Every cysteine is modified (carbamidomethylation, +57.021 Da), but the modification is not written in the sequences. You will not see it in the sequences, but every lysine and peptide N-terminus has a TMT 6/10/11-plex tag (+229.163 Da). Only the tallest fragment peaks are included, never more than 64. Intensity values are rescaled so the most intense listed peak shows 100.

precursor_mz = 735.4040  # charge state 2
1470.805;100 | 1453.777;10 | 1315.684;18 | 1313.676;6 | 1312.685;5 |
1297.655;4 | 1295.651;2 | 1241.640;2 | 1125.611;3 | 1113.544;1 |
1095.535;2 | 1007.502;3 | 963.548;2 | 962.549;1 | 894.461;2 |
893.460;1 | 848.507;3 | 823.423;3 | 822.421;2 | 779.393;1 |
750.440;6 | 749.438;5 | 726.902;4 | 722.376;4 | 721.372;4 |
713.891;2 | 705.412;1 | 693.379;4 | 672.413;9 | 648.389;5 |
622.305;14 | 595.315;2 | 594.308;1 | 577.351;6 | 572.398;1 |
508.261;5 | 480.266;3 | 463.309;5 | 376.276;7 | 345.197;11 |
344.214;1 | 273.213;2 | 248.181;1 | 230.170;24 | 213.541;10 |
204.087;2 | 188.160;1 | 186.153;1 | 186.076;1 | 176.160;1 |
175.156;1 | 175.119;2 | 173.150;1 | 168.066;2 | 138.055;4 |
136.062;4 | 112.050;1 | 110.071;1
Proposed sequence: DYNVTANSK
Estimated confidence: secure
Alternative assignments: nothing close
Elemental formula: C58[13C]8H106N14[15N]2O21
Calculated monoisotopic mass: 1468.7928 Da
Explained intensity: 32%
Cleavages seen: 8 of 8
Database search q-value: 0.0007
Protein: L-lactate dehydrogenase A chain (LDHA, P00338)
Taxon: Homo sapiens
Order not fixed by the main ion series: none
Peak annotations:
- intact tag, 230.170
- b1, 345.197
- y1, 376.276
- y2, 463.309
- a2, 480.266
- b2, 508.261
- y3, 577.351
- a3, 594.308
- b3, 622.305
- y4, 648.389
- a4, 693.379
- b4, 721.372
- y5, 749.438
- b5, 822.421
- y6, 848.507
- b6, 893.460
- y7, 962.549
- b7, 1007.502
- y8, 1125.611

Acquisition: Source organism: Homo sapiens. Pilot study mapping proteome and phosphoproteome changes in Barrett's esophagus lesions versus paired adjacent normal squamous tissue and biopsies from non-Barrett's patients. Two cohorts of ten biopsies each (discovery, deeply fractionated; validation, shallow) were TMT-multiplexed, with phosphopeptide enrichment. Sample details: material: esophageal biopsy; multiplexed: Barrett's esophagus, paired adjacent normal and non-Barrett's control biopsies. Proteins were cut into peptides with trypsin. Note that the instrument was Q Exactive HF-X. Processing: isotope clusters collapsed and converted to charge 1; other peaks left as measured.